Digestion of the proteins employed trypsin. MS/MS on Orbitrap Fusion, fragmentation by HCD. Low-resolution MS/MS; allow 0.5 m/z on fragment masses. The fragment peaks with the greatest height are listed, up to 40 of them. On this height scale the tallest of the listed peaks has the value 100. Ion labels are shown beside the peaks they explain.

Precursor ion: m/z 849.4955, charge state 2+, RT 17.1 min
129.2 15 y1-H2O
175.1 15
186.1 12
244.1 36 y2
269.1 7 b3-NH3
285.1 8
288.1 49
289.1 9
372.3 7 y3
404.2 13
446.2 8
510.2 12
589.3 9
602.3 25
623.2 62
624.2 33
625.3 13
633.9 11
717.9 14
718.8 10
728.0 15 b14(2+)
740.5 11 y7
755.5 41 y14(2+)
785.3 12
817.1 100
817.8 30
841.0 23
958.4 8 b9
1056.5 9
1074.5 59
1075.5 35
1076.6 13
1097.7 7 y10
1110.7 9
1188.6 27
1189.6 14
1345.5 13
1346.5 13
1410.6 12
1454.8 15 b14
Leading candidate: STPLSDTKKPSALKPK (probable)
Mods: none
Chemical formula: C75H132N20O24
Monoisotopic mass: 1696.9723 Da
Error: +2.4 ppm
Matched intensity: 19%
Bonds covered: 5 of 15
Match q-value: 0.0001
Measured neutral mass: 1696.976 Da
Order not shown by the fragments: S1-T2, P3-D6, T7-K9, P10-L13, P15-K16